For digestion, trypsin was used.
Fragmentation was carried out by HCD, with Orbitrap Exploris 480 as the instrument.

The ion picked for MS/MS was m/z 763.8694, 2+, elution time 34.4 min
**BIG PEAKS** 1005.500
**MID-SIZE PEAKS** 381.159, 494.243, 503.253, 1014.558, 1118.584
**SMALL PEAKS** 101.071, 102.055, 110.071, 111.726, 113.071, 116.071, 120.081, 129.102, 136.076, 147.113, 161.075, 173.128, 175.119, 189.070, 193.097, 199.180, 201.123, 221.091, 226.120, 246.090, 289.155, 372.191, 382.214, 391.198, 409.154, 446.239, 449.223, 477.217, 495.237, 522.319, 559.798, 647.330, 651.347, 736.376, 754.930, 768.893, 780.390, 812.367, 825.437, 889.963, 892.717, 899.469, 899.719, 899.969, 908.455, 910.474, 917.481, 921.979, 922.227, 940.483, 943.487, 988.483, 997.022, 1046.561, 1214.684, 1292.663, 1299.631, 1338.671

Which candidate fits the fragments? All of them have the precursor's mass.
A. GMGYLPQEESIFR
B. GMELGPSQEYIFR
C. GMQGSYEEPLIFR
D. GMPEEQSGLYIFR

Best fit: A
b and y ions matched to peaks: 12 for A, 3 for B, 3 for C and 3 for D.

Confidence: confident, 99%
Fragment ions: 101.071 [imm. Q] | 102.055 [imm. E] | 120.081 [imm. F] | 136.076 [imm. Y] | 161.075 [a2] | 173.128 [int(SI-CO)] | 175.119 [y1] | 189.070 [b2] | 193.097 [int(GY-CO)] | 201.123 [int(SI)] | 221.091 [int(GY)] | 226.120 [int(PQ)] | 246.090 [b3] | 381.159 [a4] | 409.154 [b4] | 503.253 [y8++] | 559.798 [y9++] | 651.347 [y5] | 780.390 [y6] | 908.455 [y7] | 988.483 [y8-NH3] | 1005.500 [y8] | 1118.584 [y9] | 1338.671 [y11]